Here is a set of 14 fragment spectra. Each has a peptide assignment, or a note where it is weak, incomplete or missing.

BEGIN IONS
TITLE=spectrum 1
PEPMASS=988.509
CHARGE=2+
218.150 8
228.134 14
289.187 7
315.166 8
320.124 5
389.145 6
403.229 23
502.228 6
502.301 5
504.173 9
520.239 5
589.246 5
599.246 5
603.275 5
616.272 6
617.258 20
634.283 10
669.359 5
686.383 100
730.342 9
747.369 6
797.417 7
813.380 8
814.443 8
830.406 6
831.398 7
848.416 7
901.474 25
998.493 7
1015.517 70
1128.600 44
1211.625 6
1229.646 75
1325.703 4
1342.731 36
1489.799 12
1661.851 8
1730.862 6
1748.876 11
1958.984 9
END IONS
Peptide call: INSN[Deamidated]GFLTINSQPSVNAAK
Certainty: confident, 98%
PTMs: deamidation on N4; Elemental formula: C85H138N24O30; Theoretical neutral mass: 1975.0011 Da; Backbone bonds with an ion: 14 of 18; Neutral mass: 1975.003 Da; Residues whose order the peaks leave open: I1-N2, N4-G5, P13-S14, A18-K19
Peak annotations: y2 (218.150), b2 (228.134), y3 (289.187), b3 (315.166), internal-N[Deamidated]GF (320.124), y4 (403.229), y5 (502.301), b6-H2O (616.272), b6-NH3 (617.258), b6 (634.283), y7-NH3 (669.359), y7 (686.383), b7-NH3 (730.342), b7 (747.369), y8-NH3 (797.417), y8 (814.443), b8-H2O (830.406), b8 (848.416), y9 (901.474), y10-NH3 (998.493), y10 (1015.517), y11 (1128.600), y12 (1229.646), y13-NH3 (1325.703), y13 (1342.731), y14 (1489.799), y16 (1661.851), y17-H2O (1730.862), y17 (1748.876)

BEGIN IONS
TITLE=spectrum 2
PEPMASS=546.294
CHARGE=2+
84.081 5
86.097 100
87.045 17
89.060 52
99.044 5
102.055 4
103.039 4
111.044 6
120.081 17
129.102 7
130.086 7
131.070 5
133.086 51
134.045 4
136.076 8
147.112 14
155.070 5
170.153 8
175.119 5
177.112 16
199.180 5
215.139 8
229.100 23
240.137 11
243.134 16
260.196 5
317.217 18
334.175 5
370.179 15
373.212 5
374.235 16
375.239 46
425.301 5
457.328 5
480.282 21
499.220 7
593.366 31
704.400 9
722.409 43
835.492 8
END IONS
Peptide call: C[Pyro-carbamidomethyl]LLELYGLK
Certainty: likely, 75%
Other possibilities: other (unlikely, 25%)
Neutral mass: 1090.573 Da
Peak annotations: imm(K-NH3) (84.081), imm(L/I) (86.097), imm(E) (102.055), y1-H2O (129.102), y1-NH3 (130.086), imm(Y) (136.076), y1 (147.112), internal-LE-CO (215.139), a2 (229.100), internal-LE (243.134), y2 (260.196), y3 (317.217), internal-LYG (334.175), b3 (370.179), y4 (480.282), b4 (499.220), y5 (593.366), y6-H2O (704.400), y6 (722.409), y7 (835.492)

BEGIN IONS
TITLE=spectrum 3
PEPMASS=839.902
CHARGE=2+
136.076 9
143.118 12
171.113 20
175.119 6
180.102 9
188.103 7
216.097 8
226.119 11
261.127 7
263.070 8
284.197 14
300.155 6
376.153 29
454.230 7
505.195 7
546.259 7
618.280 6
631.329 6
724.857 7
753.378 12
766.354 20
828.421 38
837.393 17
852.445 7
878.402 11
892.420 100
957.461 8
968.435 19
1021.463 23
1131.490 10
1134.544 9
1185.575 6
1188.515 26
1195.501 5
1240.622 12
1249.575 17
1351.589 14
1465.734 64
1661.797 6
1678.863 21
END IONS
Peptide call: IAGTFGYMAPEYAMR isolated at M+1
Certainty: probable, 90%
PTMs: none; Elemental formula: C76H112N18O21S2; Theoretical neutral mass: 1676.7691 Da; Backbone bonds with an ion: 6 of 14; Neutral mass: 1677.789 Da (M+1 peak); Residues whose order the peaks leave open: I1-F5, P10-M14
Peak annotations: imm(Y) (136.076), y1 (175.119), y6 (766.354), y7 (837.393), y8 (968.435), y9 (1131.490), y10 (1188.515)

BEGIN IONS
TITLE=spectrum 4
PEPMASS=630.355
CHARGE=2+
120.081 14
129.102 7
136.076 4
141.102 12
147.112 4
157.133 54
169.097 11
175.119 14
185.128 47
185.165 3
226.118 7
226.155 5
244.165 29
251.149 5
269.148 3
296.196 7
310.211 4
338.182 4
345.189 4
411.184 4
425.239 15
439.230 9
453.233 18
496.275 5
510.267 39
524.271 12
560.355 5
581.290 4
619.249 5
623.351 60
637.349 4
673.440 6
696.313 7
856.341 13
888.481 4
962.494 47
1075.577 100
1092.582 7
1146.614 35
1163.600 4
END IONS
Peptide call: LALD[Dehydrated]LEIATYR
Certainty: likely, 65%
Other possibilities: LALDLE[Dehydrated]IATYR (unlikely, 15%); LALD[Dehydrated]IEIATYR (unlikely, 5%)
Neutral mass: 1258.695 Da
Peak annotations (top candidate): imm(Y) (136.076), a2 (157.133), y1 (175.119), b2 (185.128), y2 (338.182), y3 (439.230), internal-LD[Dehydrated]LE (453.233), y4 (510.267), y5 (623.351), b6 (637.349), y8 (962.494), y9 (1075.577), y10 (1146.614)

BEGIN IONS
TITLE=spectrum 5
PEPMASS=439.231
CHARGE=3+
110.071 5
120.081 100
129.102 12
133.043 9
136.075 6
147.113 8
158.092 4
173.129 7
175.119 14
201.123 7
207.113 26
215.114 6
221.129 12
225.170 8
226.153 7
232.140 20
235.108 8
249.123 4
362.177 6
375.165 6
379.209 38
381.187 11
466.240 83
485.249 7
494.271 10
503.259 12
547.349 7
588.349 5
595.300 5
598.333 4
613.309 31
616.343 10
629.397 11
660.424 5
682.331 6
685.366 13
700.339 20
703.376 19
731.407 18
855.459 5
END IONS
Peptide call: KPW[Trp->Kynurenin]SLSFSFGR
Certainty: probable, 85%
Other possibilities: other (unlikely, 15%)
PTMs: oxidation to kynurenine on W3; Elemental formula: C62H90N16O16; Theoretical neutral mass: 1314.6721 Da; Backbone bonds with an ion: 8 of 10; Neutral mass: 1314.671 Da; Residues whose order the peaks leave open: K1-P2, W3-S4
Peak annotations: imm(F) (120.081), y1-NH3 (158.092), internal-SL-CO (173.129), y1 (175.119), internal-SL (201.123), internal-SF-CO (207.113), y2-NH3 (215.114), b2 (226.153), y2 (232.140), internal-SF (235.108), internal-PW[Trp->Kynurenin]S (375.165), y3 (379.209), y4 (466.240), b4-H2O (485.249), b4 (503.259), a5 (588.349), y5-H2O (595.300), b5-H2O (598.333), y5 (613.309), b5 (616.343), y6-H2O (682.331), b6-H2O (685.366), y6 (700.339), b6 (703.376)

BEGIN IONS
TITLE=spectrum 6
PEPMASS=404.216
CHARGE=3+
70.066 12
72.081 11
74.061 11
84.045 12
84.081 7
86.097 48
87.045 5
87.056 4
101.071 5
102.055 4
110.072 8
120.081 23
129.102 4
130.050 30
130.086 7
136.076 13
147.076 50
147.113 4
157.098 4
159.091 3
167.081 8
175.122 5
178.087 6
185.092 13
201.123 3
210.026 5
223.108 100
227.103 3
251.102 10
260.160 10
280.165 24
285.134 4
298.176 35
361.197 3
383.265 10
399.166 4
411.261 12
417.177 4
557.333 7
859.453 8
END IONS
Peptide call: unidentified
Neutral mass: 1209.626 Da

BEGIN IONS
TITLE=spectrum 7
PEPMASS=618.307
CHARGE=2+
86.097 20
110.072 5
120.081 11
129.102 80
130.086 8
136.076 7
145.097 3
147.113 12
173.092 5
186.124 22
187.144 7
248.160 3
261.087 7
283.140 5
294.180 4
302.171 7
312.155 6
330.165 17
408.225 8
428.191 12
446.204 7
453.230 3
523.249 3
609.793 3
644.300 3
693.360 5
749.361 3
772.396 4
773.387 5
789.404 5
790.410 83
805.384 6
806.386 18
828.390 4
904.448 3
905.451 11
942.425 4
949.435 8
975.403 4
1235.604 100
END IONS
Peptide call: YN[Ammonia-loss]GKPGLDNFK
Certainty: likely, 70%
Other possibilities: other (unlikely, 30%)
Neutral mass: 1234.599 Da
Peak annotations: imm(L/I) (86.097), imm(F) (120.081), y1-H2O (129.102), y1-NH3 (130.086), imm(Y) (136.076), y1 (147.113), b2 (261.087), internal-N[Ammonia-loss]GK (283.140), y2 (294.180), y3 (408.225), b4-H2O (428.191), b4 (446.204), y4 (523.249), prec-NH3 2+ (609.793), internal-PGLDNF (644.300), y6 (693.360), y7-H2O (772.396), y7-NH3 (773.387), y7 (790.410), b8 (828.390), b9 (942.425), prec (1235.604)

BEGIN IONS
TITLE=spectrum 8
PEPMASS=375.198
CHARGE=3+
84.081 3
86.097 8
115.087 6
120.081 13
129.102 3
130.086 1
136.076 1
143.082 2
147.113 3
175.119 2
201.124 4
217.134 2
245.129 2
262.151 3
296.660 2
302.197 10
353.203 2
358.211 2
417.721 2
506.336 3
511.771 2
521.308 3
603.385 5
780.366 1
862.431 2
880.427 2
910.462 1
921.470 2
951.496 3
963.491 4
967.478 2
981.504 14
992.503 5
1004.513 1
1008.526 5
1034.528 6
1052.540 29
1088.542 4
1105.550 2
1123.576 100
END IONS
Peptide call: AAAIAAILESR plus a calcium ion in place of two protons (+37.947 Da), site not determined
Certainty: probable, 90%
Neutral mass: 1122.572 Da
Peak annotations: imm(L/I) (86.097), a2 (115.087), b2 (143.082), y1 (175.119), y2 (262.151), y7-NH3 (780.366), b9 (862.431), y8 (910.462), y9-H2O (963.491), y9 (981.504), y10-H2O (1034.528), y10 (1052.540), prec (1123.576)

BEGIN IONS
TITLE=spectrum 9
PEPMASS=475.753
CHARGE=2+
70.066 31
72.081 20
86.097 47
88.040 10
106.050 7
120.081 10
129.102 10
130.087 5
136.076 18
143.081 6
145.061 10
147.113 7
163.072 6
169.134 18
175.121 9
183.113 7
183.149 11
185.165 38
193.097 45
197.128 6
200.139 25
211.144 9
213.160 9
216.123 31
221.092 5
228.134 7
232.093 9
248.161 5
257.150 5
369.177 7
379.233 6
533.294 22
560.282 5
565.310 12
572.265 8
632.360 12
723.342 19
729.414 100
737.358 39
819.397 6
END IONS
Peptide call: GYPVGDITK isolated at M+1
Certainty: confident, 99%
PTMs: none; Elemental formula: C43H68N10O14; Theoretical neutral mass: 948.4916 Da; Backbone bonds with an ion: 5 of 8; Neutral mass: 949.491 Da (M+1 peak); Residues whose order the peaks leave open: G1-Y2, G5-I7
Peak annotations: imm(P) (70.066), imm(V) (72.081), imm(L/I) (86.097), imm(D) (88.040), y1-H2O (129.102), y1-NH3 (130.087), imm(Y) (136.076), y1 (147.113), internal-PV-CO (169.134), a2 (193.097), internal-PV (197.128), b2 (221.092), y2 (248.161), internal-PVGD (369.177), y5 (533.294), y6 (632.360), y7 (729.414)

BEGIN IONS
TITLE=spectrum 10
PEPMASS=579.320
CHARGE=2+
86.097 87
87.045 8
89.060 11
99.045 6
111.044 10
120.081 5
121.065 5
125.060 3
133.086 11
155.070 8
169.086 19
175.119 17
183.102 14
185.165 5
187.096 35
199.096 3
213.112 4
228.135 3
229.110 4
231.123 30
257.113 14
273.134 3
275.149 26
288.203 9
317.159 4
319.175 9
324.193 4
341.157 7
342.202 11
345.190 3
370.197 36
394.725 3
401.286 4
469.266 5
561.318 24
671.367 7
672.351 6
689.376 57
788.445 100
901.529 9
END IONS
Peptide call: [Formyl]-DLIVQC[Carbamidomethyl]LLR
Certainty: probable, 85%
Other possibilities: other (unlikely, 15%)
PTMs: formylation on the N-terminus and carbamidomethylation on C6; Elemental formula: C50H88N14O15S; Theoretical neutral mass: 1156.6274 Da; Backbone bonds with an ion: 7 of 8; Neutral mass: 1156.625 Da; Residues whose order the peaks leave open: D1-L2
Peak annotations: imm(L/I) (86.097), y1 (175.119), internal-VQ (228.135), b2 (257.113), y2 (288.203), a3 (342.202), y5 2+ (345.190), b3 (370.197), y6 2+ (394.725), y3 (401.286), b4 (469.266), y4 (561.318), y5-NH3 (672.351), y5 (689.376), y6 (788.445), y7 (901.529)

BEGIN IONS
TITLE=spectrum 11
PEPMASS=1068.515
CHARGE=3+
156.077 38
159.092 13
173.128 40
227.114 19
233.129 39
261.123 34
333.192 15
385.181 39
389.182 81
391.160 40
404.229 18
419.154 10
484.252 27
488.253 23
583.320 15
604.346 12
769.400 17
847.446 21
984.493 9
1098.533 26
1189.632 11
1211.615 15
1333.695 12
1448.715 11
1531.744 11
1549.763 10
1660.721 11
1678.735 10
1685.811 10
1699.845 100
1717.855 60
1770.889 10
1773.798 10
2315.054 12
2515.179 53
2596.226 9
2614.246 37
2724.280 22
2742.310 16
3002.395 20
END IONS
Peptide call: unassigned
Neutral mass: 3202.523 Da

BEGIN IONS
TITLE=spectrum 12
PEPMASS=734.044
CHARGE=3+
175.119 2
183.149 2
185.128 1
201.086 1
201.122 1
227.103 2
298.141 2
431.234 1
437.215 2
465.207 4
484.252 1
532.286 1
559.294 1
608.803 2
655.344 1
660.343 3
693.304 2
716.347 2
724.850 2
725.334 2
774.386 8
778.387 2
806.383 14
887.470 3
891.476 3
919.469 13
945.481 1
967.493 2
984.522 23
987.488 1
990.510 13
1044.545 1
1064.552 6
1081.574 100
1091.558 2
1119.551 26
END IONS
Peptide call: PTEHPMLLAEPPLNTQQQR
Certainty: confident, 99%
PTMs: none; Elemental formula: C95H154N28O30S; Theoretical neutral mass: 2199.1106 Da; Backbone bonds with an ion: 13 of 18; Neutral mass: 2199.110 Da; Residues whose order the peaks leave open: P1-H4, P5-M6
Peak annotations: y1 (175.119), internal-LA (185.128), internal-AE (201.086), internal-EP (227.103), internal-AEP (298.141), y3 (431.234), a4 (437.215), b4 (465.207), y8-NH3 2+ (484.252), y9-H2O 2+ (532.286), y4 (559.294), b11 2+ (608.803), internal-PMLLAE (655.344), y5 (660.343), b6 (693.304), y6 (774.386), a7 (778.387), b7 (806.383), y7 (887.470), a8 (891.476), b8 (919.469), y8-NH3 (967.493), y8 (984.522), b9 (990.510), y9-NH3 (1064.552), y9 (1081.574), a10 (1091.558), b10 (1119.551)

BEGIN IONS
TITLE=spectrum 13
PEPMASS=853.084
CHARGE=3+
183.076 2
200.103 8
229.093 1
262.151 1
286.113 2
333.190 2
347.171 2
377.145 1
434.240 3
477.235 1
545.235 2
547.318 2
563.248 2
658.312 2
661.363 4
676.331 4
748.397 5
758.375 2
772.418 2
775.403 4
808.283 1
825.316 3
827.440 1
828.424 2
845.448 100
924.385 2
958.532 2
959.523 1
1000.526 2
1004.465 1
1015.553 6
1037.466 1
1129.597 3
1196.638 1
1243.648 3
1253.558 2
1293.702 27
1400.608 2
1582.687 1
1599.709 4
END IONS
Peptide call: AQFSELVNDFYNNGLPSNLTASR
Certainty: confident, 99%
PTMs: none; Elemental formula: C112H169N31O38; Theoretical neutral mass: 2556.2245 Da; Backbone bonds with an ion: 17 of 22; Neutral mass: 2556.230 Da; Residues whose order the peaks leave open: A1-Q2, S4-E5, N8-D9, F10-Y11, S22-R23
Peak annotations: b2-NH3 (183.076), b2 (200.103), internal-NN (229.093), y2 (262.151), internal-NNG (286.113), y3 (333.190), b3 (347.171), internal-NDF (377.145), y4 (434.240), internal-FSEL (477.235), b5-H2O (545.235), y5 (547.318), b5 (563.248), y6 (661.363), b6 (676.331), y7 (748.397), b7-NH3 (758.375), b7 (775.403), y8-H2O (827.440), y8-NH3 (828.424), y8 (845.448), y9 (958.532), b9 (1004.465), y10 (1015.553), y11 (1129.597), y12 (1243.648), b14-NH3 (1582.687), b14 (1599.709)

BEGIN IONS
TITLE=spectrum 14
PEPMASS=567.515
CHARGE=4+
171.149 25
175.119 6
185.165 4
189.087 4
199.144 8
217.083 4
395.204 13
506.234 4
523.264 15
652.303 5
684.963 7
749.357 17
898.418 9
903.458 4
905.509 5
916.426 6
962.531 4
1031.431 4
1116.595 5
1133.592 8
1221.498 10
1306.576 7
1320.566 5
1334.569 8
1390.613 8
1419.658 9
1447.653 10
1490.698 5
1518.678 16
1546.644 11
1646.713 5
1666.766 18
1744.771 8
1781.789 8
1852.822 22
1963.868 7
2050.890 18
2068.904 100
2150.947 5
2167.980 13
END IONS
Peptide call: VVSEADGYQPHLIAPEQGYR plus a calcium ion in place of two protons (+37.947 Da), site not determined
Certainty: probable, 90%
Neutral mass: 2266.031 Da
Peak annotations: a2 (171.149), y1 (175.119), internal-SE-CO (189.087), b2 (199.144), internal-SE (217.083), y3 (395.204), y4-NH3 (506.234), y4 (523.264), y5 (652.303), y6 (749.357), b11 (1221.498), a12 (1306.576), b12 (1334.569), a13 (1419.658), b13 (1447.653), a14 (1490.698), b14 (1518.678), b16 (1744.771), y15 (1781.789), y16 (1852.822), y17-H2O (1963.868), y18-H2O (2050.890), y18 (2068.904), y19-NH3 (2150.947), y19 (2167.980)

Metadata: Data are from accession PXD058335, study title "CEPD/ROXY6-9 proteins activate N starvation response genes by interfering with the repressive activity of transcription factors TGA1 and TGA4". Sample organism: Arabidopsis thaliana. Roots labeled with 150 µM biotin for 1 h; streptavidin bead enrichment of biotinylated proteins, SDS-PAGE in-gel trypsin digest, C18 StageTip cleanup; nanoLC-MS/MS on Q Exactive HF, DDA top10 HCD. Cleaved with trypsin. The instrument used was Q Exactive HF. The software merged each recognised isotope cluster into one peak at charge 1.